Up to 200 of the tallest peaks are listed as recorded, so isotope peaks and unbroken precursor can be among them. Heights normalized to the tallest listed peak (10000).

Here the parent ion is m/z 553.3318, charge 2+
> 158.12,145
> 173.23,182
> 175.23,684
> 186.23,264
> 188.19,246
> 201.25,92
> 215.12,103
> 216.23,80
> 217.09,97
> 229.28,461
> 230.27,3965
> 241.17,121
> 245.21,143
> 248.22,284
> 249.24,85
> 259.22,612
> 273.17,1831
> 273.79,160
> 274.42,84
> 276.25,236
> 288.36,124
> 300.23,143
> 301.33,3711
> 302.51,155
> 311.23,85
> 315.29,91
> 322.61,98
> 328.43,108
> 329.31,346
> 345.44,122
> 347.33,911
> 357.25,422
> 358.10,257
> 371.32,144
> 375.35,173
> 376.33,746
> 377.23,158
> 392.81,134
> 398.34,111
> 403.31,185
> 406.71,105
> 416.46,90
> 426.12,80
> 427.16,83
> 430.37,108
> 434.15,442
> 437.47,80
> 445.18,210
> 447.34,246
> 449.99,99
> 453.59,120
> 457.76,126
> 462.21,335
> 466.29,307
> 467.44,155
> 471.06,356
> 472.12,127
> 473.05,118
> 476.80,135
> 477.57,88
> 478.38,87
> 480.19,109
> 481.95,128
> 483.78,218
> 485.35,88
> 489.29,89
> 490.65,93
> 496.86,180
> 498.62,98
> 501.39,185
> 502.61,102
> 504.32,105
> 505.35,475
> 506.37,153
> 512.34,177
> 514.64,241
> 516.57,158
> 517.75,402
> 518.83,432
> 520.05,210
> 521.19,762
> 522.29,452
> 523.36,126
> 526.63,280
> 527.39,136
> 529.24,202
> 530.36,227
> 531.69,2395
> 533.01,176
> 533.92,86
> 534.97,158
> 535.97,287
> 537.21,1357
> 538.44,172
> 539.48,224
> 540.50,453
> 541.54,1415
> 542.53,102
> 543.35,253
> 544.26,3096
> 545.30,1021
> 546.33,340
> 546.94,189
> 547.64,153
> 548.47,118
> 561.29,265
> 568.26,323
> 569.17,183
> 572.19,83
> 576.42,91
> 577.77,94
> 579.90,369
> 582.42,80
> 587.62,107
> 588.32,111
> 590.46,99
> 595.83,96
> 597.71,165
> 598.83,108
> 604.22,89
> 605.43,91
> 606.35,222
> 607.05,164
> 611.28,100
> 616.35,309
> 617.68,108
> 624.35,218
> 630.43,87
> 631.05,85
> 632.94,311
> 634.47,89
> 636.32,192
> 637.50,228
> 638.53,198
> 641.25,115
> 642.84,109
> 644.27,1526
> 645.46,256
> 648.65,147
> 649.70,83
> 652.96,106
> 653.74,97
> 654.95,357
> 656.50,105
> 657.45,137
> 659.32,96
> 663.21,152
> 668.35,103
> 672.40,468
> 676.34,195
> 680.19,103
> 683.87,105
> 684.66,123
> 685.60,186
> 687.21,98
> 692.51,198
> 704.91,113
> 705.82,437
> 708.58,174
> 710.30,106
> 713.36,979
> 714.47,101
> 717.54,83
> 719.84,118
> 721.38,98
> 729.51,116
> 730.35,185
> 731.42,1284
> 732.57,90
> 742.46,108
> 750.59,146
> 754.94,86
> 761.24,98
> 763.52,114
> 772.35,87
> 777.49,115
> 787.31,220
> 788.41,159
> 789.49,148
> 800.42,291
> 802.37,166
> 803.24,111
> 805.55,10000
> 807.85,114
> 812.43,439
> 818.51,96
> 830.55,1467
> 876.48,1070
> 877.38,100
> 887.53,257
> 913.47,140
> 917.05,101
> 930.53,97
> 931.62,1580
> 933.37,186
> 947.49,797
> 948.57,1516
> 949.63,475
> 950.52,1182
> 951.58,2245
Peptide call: [TMT6plex]-APFVSVTR (prob. 99%)
Calculated monoisotopic mass: 1104.6494 Da
Precursor mass error: -0.3 ppm
Intensity explained: 37%
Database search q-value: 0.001
Protein: NYN domain-containing protein (PAPYR_2716, A0ABQ8UR02)
Residues: 424-431
Order taken from the database: P2-V4
Peak annotations:
ion	m/z
y1	175.23
y2	276.25
y7	805.55
b1	301.33
b4	644.27
b5	731.42
b6	830.55
b7	931.62
y2-NH3	259.22
y3-H2O	357.25
y5-H2O	543.35
b5-H2O	713.36
a1	273.17
parent-H2O^2+	544.26
b4 isotope	645.46
b5-H2O isotope	714.47
b5 isotope	732.57

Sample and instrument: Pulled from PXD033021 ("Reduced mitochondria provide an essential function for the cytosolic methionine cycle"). Biological source: Paratrimastix pyriformis. Sample details: material: cells; tmt channels: differential centrifugation subcellular fractions (LOPIT). Digestion enzyme: trypsin. Mass spectrometer: Orbitrap Fusion. Fragmentation method: CID. Low-resolution MS/MS; allow 0.5 m/z on fragment masses.